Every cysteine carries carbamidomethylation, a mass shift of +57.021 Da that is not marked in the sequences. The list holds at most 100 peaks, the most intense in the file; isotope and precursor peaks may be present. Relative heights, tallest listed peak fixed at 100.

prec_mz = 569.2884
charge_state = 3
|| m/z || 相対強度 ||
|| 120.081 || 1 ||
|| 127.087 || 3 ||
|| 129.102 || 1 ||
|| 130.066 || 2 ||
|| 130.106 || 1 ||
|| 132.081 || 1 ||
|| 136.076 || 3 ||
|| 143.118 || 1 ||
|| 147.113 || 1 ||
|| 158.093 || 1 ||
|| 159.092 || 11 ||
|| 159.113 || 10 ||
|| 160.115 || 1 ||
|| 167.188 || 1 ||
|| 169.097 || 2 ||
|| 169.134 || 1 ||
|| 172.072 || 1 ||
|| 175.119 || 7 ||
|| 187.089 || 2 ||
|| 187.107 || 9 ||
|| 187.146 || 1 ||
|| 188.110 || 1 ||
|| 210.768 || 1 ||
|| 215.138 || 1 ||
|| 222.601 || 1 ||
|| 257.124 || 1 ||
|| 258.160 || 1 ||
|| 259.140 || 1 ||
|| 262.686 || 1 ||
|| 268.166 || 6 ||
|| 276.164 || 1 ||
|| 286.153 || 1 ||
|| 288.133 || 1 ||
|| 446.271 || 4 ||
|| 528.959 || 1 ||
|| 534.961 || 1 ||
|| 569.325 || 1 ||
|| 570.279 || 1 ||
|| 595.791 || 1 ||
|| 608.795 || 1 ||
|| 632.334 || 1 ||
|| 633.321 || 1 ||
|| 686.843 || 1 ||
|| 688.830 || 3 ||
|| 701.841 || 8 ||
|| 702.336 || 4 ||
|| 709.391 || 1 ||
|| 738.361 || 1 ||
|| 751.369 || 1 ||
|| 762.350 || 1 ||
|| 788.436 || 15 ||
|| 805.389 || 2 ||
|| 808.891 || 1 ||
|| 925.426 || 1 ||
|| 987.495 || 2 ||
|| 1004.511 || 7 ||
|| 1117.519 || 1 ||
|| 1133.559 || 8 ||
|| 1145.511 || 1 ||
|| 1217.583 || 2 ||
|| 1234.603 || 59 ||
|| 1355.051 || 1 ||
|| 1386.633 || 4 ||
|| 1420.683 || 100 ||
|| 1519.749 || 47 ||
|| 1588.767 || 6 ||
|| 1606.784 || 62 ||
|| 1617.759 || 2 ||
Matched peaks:
y1 +R 175.12
y2 +T 276.16
y4 +AV 446.27
y6 +GE 632.33
y7 +R 788.44
y9 +TD 1004.51
y10 +E 1133.56
y11 +T 1234.60
y12 +W 1420.68
y13 +V 1519.75
y14 +S 1606.78
b2 +VS 187.11
y1-17 158.09
y2-17 259.14
y11-17 1217.58
y11-18^2 608.80
y12-18^2 701.84
y13-18^2 751.37
y14-18 1588.77
b2-18 169.10
b3-18 268.17
a2 159.11
int. VW-28 258.16
int. VW 286.15
int. WT 288.13
Imm-W 159.09
a2 M+1 160.12
b2 M+1 188.11
y12-18^2 M+1 702.34
Best candidate: VSVWTETDRGEAVTR - very high
Error: +0.2 ppm | Bond coverage: 11 of 14 | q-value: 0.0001

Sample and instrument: Sample species: Verticillium dahliae JR2. The sample: strain: JR2; material: mycelium; medium: potato dextrose medium; time: 72 h growth; extract: GFP-Trap affinity pull-down. The digest was prepared with trypsin. For these measurements the instrument was Q Exactive HF. The software merged each recognised isotope cluster into one peak at charge 1.